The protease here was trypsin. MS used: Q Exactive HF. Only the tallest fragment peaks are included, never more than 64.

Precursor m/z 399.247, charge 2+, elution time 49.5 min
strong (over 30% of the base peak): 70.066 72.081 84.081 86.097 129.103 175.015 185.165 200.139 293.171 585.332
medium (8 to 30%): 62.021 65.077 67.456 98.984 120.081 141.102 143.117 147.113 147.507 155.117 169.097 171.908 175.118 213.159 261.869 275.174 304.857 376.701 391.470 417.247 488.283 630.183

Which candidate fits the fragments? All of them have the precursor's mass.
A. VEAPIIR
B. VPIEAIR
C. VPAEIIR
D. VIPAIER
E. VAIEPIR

VIPAIER (D).

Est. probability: 95%
Ion assignments: 70.066 [Imm-P] | 72.081 [Imm-V] | 86.097 [Imm-L/I] | 141.102 [internal-PA-CO] | 169.097 [internal-PA] | 175.118 [y(1)] | 185.165 [a(2)] | 213.159 [b(2)] | 293.171 [y(5)++] | 417.247 [y(3)] | 488.283 [y(4)] | 585.332 [y(5)]